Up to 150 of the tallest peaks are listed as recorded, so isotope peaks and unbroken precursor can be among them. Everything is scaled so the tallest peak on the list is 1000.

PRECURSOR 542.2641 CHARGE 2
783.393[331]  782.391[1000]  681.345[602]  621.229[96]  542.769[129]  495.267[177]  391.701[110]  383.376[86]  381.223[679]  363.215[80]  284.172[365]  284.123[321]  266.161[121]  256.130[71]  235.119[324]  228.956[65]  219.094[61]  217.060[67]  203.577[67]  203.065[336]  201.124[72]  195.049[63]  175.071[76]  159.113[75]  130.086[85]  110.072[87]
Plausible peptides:
* N(+0.98)SVTWNPHK, 99%
Mods: deamidation on N1; Formula: C48H70N14O15; Monoisotopic mass: 1082.5145 Da; Precursor error: -0.8 ppm; Neutral mass: 1082.514 Da
Marked peaks: y6 = 782.391, y3 = 381.223, y5 = 681.345, y2 = 284.172, b2 = 203.065, y6 isotope = 783.393, int(PH) = 235.119, b3-18 = 284.123, y4 = 495.267, y2-18 = 266.161, y6^2+ = 391.701, imm(H) = 110.072, y1-17 = 130.086, y3-18 = 363.215, a2 = 175.071, int(VT) = 201.124

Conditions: Organism: Homo sapiens. Fragmentation = HCD.